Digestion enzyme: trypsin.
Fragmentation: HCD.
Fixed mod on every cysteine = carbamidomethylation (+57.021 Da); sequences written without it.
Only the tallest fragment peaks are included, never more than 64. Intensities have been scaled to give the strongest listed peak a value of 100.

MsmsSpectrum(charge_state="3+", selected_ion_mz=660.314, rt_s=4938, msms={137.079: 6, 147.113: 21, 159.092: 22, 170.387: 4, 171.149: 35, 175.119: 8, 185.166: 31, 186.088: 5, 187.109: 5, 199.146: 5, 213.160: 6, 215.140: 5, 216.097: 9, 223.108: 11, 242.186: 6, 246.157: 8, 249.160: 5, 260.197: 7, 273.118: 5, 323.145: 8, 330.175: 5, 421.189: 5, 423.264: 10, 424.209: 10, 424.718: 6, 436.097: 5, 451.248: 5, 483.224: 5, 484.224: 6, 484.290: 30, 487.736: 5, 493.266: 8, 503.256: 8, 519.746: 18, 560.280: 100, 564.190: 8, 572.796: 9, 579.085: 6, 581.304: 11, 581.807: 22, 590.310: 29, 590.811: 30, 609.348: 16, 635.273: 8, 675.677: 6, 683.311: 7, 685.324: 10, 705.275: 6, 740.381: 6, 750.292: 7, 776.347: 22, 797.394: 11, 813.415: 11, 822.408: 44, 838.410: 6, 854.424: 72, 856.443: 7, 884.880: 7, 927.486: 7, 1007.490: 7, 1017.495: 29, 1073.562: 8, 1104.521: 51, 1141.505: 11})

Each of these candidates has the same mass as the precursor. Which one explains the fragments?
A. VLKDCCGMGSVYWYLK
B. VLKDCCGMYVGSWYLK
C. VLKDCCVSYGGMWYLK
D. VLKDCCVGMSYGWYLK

Answer: C

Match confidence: 99%
Fragment assignments:
y1: 147.113
y2: 260.197
y3: 423.264
y4: 609.348
y5: 740.381
y6: 797.394
y7: 854.424
y8: 1017.495
y9: 1104.521
b2: 213.160
b6: 776.347
y2-H2O: 242.186
a2: 185.166
internal DCC: 436.097
internal KDCC: 564.190
imm. W: 159.092